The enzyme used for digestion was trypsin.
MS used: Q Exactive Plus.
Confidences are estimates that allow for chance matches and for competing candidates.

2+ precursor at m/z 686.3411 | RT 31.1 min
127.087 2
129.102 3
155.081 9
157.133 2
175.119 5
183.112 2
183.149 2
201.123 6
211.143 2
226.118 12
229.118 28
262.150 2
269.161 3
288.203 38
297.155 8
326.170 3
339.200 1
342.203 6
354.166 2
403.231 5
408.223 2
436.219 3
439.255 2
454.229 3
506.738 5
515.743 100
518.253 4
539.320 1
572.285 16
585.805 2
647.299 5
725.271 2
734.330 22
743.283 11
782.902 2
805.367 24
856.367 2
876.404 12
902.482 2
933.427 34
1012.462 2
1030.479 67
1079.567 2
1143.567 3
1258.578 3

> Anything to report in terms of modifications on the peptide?
None to report.

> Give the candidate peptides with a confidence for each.
IDLPGAASEDDLR, 99%

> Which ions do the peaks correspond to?
127.087  internal PG-CO
155.081  internal PG
175.119  y1
183.149  internal LP-CO
201.123  a2
211.143  internal LP
226.118  internal PGA
229.118  b2
288.203  y2
297.155  internal PGAA
326.170  internal DLP
339.200  internal LPGA
342.203  b3
403.231  y3
439.255  b4
506.738  y10-H2O++
515.743  y10++
518.253  y4
572.285  y11++
647.299  y5
734.330  y6
805.367  y7
876.404  y8
933.427  y9
1012.462  y10-H2O
1030.479  y10
1143.567  y11

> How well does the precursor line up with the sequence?
The m/z calculates to 686.3412, so the error is -0.1 ppm.